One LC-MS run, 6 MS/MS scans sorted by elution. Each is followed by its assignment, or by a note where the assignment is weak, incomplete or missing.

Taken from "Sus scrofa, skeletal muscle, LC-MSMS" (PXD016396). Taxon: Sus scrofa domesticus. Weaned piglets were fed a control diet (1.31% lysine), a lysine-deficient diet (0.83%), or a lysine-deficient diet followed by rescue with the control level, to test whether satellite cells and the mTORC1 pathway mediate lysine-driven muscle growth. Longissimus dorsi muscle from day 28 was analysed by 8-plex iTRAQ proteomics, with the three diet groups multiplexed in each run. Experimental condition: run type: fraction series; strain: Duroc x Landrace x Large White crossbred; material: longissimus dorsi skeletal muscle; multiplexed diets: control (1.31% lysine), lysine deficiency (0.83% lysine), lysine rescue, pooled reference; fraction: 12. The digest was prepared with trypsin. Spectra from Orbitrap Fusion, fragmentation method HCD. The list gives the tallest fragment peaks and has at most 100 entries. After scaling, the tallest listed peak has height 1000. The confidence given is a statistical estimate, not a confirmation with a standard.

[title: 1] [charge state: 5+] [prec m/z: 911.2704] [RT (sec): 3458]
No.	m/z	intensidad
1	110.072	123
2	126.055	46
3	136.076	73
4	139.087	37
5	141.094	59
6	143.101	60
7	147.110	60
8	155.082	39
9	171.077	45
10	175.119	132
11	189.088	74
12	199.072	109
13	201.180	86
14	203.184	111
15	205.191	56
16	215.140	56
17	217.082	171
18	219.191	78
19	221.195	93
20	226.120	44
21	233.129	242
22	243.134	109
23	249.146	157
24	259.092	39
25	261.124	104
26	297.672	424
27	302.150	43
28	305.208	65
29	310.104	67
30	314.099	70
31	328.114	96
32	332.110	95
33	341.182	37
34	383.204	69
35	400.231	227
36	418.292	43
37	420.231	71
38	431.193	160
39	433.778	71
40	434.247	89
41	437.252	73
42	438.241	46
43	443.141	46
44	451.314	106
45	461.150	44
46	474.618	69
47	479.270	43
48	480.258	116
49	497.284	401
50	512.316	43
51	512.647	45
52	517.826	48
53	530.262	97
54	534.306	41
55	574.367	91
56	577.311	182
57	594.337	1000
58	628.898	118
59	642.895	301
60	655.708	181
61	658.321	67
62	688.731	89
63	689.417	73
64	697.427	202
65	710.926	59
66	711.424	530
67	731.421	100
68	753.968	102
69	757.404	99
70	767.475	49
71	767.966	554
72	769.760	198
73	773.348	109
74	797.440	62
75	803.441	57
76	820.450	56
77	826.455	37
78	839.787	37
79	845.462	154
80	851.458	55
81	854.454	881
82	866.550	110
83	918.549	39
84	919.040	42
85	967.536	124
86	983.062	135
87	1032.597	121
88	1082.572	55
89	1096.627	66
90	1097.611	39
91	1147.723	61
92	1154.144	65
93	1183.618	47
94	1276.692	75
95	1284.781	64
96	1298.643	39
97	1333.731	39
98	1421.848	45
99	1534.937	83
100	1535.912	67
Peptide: [+304.2054]-EK[+304.2054]PAIHHIPGFEVQDTSGILEESEDTDLPYPPPQR via the M+2 peak
Confidence in the match: high
Chemical formula: C189[13C]14H313N51[15N]2O65
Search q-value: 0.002
Matched peaks: 175.119 is y1; 400.231 is y3; 497.284 is y4; 249.146 is y4(2+); 594.337 is y5; 297.672 is y5(2+); 757.404 is y6; 854.454 is y7; 967.536 is y8; 1082.572 is y9; 1183.618 is y10; 1298.643 is y11; 434.247 is b1; 866.550 is b2; 433.778 is b2(2+); 517.826 is b4(2+); 1147.723 is b5; 574.367 is b5(2+); 1284.781 is b6; 642.895 is b6(2+); 1421.848 is b7; 711.424 is b7(2+); 474.618 is b7(3+); 1534.937 is b8; 767.966 is b8(2+); 512.316 is b8(3+); 918.549 is b11(2+); 983.062 is b12(2+); 655.708 is b12(3+); 1032.597 is b13(2+); 688.731 is b13(3+); 1096.627 is b14(2+); 731.421 is b14(3+); 1154.144 is b15(2+); 769.760 is b15(3+); 803.441 is b16(3+); 1276.692 is b18(2+); 851.458 is b18(3+); 383.204 is y3-NH3; 479.270 is y4-H2O; 480.258 is y4-NH3; 577.311 is y5-NH3; 155.082 is int PG; 171.077 is int TS-H2O; 189.088 is int TS; 199.072 is int DT-H2O; 215.140 is int LE-CO; 217.082 is int DT; 226.120 is int PQ; 233.129 is int PY-CO; 243.134 is int LE; 259.092 is int EE; 261.124 is int PY; 302.150 is int PGF; 314.099 is int SED-H2O; 332.110 is int SED; 431.193 is int PGFE; 461.150 is int ESED; 530.262 is int PGFEV; 658.321 is int PGFEVQ; 110.072 is imm(H); 136.076 is imm(Y); 512.647 is b8(3+)+i

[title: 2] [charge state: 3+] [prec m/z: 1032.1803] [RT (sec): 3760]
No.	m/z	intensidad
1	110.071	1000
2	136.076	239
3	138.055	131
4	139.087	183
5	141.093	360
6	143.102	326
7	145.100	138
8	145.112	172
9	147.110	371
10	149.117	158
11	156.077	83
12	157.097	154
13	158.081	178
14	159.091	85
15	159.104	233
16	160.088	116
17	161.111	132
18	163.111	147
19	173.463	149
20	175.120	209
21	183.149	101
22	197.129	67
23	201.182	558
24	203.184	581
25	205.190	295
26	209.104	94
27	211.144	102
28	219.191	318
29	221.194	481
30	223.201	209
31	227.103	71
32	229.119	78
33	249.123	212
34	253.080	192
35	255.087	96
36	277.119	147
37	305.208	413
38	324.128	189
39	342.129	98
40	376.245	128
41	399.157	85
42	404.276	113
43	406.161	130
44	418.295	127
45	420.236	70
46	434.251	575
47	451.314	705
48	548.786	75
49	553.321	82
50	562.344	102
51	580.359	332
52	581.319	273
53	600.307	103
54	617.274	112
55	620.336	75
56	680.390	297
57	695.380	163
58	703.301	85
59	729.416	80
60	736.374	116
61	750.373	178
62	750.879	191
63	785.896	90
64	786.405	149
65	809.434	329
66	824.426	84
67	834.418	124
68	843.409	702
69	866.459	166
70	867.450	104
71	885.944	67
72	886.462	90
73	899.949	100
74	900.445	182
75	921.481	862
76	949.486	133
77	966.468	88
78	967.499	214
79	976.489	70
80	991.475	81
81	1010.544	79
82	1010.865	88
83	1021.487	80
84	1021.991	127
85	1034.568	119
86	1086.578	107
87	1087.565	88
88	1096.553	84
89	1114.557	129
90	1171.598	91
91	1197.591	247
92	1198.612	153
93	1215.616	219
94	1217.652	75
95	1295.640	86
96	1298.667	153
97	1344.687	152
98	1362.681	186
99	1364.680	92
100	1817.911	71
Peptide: [+304.2054]-EFVEGTFTFHADLC[+57.0215]TLPEDEK[+304.2054] via the M+1 peak
Confidence in the match: high
Chemical formula: C125[13C]14H209N31[15N]2O44S
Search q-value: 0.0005
Matched peaks: 451.314 is y1; 580.359 is y2; 695.380 is y3; 824.426 is y4; 921.481 is y5; 1034.568 is y6; 1295.640 is y8; 434.251 is b1; 581.319 is b2; 680.390 is b3; 809.434 is b4; 866.459 is b5; 967.499 is b6; 1114.557 is b7; 1215.616 is b8; 1362.681 is b9; 750.373 is b10(2+); 785.896 is b11(2+); 843.409 is b12(2+); 899.949 is b13(2+); 562.344 is y2-H2O; 949.486 is b6-H2O; 1096.553 is b7-H2O; 1197.591 is b8-H2O; 1344.687 is b9-H2O; 1021.487 is b15-H2O(2+); 553.321 is a2; 1086.578 is a7; 183.149 is int LP-CO; 209.104 is int HA; 211.144 is int LP; 227.103 is int PE; 229.119 is int VE; 249.123 is int TF; 324.128 is int HAD; 342.129 is int PED; 110.071 is imm(H); 750.879 is b10(2+)+i; 900.445 is b13(2+)+i; 1021.991 is b15-H2O(2+)+i

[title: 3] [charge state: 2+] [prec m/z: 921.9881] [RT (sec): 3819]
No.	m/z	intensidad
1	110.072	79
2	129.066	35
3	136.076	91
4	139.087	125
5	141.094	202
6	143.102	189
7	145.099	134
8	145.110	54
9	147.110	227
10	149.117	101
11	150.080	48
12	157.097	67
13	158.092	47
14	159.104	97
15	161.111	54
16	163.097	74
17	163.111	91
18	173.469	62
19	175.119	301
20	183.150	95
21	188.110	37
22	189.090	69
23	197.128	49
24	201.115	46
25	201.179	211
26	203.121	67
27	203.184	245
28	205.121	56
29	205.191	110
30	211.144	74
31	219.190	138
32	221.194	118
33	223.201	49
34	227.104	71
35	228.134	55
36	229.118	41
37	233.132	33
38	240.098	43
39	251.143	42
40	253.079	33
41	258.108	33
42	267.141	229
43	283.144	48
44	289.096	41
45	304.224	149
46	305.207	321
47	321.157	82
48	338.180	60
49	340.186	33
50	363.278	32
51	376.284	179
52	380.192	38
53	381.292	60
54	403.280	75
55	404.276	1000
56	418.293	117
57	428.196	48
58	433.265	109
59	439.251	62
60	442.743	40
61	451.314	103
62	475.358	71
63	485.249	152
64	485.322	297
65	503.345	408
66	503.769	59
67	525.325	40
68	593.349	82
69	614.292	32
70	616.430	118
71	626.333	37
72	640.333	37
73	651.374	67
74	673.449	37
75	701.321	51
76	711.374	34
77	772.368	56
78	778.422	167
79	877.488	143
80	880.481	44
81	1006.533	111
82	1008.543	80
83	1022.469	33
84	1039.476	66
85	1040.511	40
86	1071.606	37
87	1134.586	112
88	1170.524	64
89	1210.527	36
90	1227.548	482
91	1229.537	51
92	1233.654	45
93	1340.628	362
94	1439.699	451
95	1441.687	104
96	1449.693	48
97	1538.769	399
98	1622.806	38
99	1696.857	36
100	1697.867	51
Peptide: [+304.2054]-VVIGMD[-18.0106]VAASEFYR
Confidence in the match: fairly high
Chemical formula: C77[13C]7H131N20[15N]O23S
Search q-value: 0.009
Matched peaks: 175.119 is y1; 338.180 is y2; 485.249 is y3; 614.292 is y4; 701.321 is y5; 772.368 is y6; 1039.476 is y9; 1170.524 is y10; 1227.548 is y11; 1340.628 is y12; 1439.699 is y13; 404.276 is b1; 503.345 is b2; 616.430 is b3; 673.449 is b4; 1071.606 is b8; 158.092 is y1-NH3; 321.157 is y2-NH3; 1022.469 is y9-NH3; 1210.527 is y11-NH3; 376.284 is a1; 475.358 is a2; 136.076 is imm(Y)

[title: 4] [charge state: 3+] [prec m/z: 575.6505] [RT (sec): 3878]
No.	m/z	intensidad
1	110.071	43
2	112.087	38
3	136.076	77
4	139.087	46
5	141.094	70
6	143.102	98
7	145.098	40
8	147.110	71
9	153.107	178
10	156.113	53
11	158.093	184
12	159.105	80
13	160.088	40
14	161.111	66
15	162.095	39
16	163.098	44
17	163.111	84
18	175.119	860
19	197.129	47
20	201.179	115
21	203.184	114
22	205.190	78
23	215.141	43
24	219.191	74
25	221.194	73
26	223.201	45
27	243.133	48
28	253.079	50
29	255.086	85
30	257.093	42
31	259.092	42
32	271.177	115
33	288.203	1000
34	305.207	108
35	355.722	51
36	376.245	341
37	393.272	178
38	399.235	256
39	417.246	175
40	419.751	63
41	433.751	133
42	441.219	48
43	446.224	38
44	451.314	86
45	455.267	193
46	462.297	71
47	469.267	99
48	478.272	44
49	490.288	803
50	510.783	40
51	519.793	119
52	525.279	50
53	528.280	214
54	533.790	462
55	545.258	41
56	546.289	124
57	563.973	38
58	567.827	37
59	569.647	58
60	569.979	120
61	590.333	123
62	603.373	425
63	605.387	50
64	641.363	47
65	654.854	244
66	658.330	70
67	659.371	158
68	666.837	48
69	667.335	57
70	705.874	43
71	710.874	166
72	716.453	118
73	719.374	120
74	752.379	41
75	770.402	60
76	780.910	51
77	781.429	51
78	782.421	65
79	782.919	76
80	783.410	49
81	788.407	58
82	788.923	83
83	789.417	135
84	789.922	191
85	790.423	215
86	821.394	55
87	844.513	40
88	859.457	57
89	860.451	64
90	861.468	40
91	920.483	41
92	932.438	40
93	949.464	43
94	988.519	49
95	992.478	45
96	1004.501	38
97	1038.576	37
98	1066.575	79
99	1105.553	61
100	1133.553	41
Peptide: [+304.2054]-ANLLQAEIEELR, carrying a sodium ion in place of a proton (+21.982 Da) at an undetermined site
Confidence in the match: fairly high
Matched peaks: 175.119 is y1; 288.203 is y2; 417.246 is y3; 546.289 is y4; 659.371 is y5; 441.219 is y7(2+); 376.245 is b1; 490.288 is b2; 603.373 is b3; 716.453 is b4; 844.513 is b5; 1066.575 is b7; 158.093 is y1-NH3; 271.177 is y2-NH3; 399.235 is y3-H2O; 528.280 is y4-H2O; 641.363 is y5-H2O; 992.478 is y8-NH3; 1105.553 is y9-NH3; 666.837 is y11-NH3(2+); 462.297 is a2; 1038.576 is a7; 569.647 is prec-H2O(3+); 569.979 is prec-NH3(3+); 243.133 is int IE; 259.092 is int EE; 112.087 is imm(R-NH3); 667.335 is y11-NH3(2+)+i

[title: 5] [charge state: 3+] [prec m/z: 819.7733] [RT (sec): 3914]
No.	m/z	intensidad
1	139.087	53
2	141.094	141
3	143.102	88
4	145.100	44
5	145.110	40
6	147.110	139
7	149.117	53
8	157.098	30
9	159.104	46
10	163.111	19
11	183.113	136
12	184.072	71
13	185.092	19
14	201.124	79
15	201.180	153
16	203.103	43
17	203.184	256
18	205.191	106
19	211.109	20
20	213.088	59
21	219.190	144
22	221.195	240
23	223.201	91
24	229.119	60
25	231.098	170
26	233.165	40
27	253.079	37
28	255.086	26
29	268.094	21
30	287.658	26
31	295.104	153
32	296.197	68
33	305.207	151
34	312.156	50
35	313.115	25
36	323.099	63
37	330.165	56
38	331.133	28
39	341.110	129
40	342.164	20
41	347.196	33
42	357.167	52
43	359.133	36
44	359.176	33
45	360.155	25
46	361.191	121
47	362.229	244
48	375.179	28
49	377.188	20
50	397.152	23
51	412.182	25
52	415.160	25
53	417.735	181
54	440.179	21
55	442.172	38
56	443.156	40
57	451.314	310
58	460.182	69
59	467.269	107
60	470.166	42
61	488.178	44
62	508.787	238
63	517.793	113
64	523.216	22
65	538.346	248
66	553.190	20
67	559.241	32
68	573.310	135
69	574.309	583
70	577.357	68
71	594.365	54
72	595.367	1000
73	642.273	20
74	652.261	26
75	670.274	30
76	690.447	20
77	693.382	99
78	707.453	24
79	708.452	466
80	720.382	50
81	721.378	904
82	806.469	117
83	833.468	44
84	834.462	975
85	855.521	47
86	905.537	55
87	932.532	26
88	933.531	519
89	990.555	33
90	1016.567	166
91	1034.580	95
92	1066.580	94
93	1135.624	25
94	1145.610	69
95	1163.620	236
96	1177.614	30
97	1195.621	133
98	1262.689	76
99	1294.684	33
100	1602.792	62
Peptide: [+304.2054]-GPDFLVTEVEN[-17.0265]GGFLGSK[+304.2054]
Confidence in the match: medium
Matched peaks: 451.314 is y1; 538.346 is y2; 595.367 is y3; 708.452 is y4; 855.521 is y5; 1066.580 is y8; 1195.621 is y9; 1294.684 is y10; 362.229 is b1; 574.309 is b3; 721.378 is b4; 834.462 is b5; 933.531 is b6; 1034.580 is b7; 1163.620 is b8; 1262.689 is b9; 1602.792 is b13; 577.357 is y3-H2O; 690.447 is y4-H2O; 1177.614 is y9-H2O; 1016.567 is b7-H2O; 1145.610 is b8-H2O; 693.382 is a4; 806.469 is a5; 905.537 is a6; 1135.624 is a8; 183.113 is int VT-H2O; 185.092 is int PD-CO; 201.124 is int VT; 203.103 is int TE-CO; 211.109 is int EV-H2O; 213.088 is int PD; 229.119 is int EV; 231.098 is int TE; 312.156 is int VTE-H2O; 330.165 is int VTE; 341.110 is int EN[-17.0265]GG; 359.133 is int N[-17.0265]GGF; 360.155 is int PDF

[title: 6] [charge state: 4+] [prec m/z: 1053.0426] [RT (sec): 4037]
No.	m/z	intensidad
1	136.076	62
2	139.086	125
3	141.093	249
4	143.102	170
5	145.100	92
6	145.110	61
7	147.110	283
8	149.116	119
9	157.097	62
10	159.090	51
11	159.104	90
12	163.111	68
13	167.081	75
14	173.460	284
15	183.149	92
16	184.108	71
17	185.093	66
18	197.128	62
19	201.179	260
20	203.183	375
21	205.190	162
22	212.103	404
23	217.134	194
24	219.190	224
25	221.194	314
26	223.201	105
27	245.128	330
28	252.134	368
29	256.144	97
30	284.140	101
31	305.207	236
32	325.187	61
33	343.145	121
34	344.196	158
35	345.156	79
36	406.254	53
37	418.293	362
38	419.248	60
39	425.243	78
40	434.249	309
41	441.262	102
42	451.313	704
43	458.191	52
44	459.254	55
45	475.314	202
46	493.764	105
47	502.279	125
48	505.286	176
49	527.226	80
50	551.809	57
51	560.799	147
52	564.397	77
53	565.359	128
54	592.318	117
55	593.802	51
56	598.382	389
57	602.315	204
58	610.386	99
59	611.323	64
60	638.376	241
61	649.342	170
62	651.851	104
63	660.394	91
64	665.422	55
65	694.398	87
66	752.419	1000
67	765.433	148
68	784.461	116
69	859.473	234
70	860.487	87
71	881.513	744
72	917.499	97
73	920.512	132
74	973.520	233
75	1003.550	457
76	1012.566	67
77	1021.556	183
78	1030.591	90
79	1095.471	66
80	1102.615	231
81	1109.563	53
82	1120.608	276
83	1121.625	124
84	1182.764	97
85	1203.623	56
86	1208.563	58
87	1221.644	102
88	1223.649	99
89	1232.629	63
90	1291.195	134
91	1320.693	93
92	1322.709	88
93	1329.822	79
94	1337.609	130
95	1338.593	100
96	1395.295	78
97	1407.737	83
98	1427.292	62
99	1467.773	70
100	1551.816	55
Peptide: [+304.2054]-IGYNPATVPFVPISGWHGDNMLEPSPNMPWFK[+304.2054] via the M+2 peak
Confidence in the match: fairly high
Also possible: [+304.2054]-IGYNPATVPFVPISGWHGDN[+0.9840]MLEPSPNMPWFK[+304.2054] via the M+1 peak, very low
Chemical formula: C183[13C]14H288N46[15N]2O50S2
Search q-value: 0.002
Matched peaks (top candidate): 451.313 is y1; 598.382 is y2; 784.461 is y3; 881.513 is y4; 441.262 is y4(2+); 1223.649 is y7; 1407.737 is y9; 418.293 is b1; 475.314 is b2; 638.376 is b3; 752.419 is b4; 920.512 is b6; 1021.556 is b7; 1109.563 is y6-NH3; 1003.550 is b7-H2O; 1102.615 is b8-H2O; 610.386 is a3; 344.196 is int VPF; 527.226 is int PSPNM; 136.076 is imm(Y); 159.090 is imm(W)